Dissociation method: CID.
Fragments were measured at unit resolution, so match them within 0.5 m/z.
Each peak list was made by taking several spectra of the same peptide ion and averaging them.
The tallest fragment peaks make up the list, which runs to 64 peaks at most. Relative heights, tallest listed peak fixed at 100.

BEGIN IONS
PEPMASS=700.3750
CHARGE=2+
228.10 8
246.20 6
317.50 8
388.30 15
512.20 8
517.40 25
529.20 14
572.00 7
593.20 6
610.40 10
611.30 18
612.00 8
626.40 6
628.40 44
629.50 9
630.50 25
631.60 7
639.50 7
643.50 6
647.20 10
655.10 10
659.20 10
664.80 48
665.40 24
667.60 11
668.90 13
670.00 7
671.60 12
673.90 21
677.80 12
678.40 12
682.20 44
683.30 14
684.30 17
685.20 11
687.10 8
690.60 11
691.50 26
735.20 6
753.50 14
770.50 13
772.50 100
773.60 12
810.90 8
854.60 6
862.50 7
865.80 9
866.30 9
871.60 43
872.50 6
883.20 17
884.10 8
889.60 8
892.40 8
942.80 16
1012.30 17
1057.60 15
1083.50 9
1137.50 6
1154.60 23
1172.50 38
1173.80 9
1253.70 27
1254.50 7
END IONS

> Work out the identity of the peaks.
228.10 [b2], 246.20 [y2], 317.50 [y3], 388.30 [y4], 512.20 [b5-NH3], 517.40 [y5], 529.20 [b5], 610.40 [b6-H2O], 611.30 [b6-NH3], 628.40 [b6], 629.50 [b6 isotope], 630.50 [y6], 631.60 [y6 isotope], 643.50 [y13++], 691.50 [precursor-H2O++], 753.50 [b8-NH3], 770.50 [b8], 772.50 [y8], 773.60 [y8 isotope], 854.60 [y9-NH3], 871.60 [y9], 872.50 [y9 isotope], 942.80 [y10], 1057.60 [y11], 1083.50 [b11], 1137.50 [b12-NH3], 1154.60 [b12], 1172.50 [y12], 1253.70 [b13], 1254.50 [b13 isotope]

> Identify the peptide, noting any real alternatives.
NLDDAVAALEAAVK (prob. 0.99)

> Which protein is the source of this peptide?
Protein peg1 (peg1, O42874), residues 1228 to 1241.

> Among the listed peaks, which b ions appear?
b2, b5, b6, b8, b11, b12 and b13.

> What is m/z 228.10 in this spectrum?
It is b2 at m/z 228.10: the first 2 residues (NL), charge 1+.

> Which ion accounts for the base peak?
m/z 772.50 is labelled y8, which refers to the last 8 residues (AALEAAVK), charge 1+.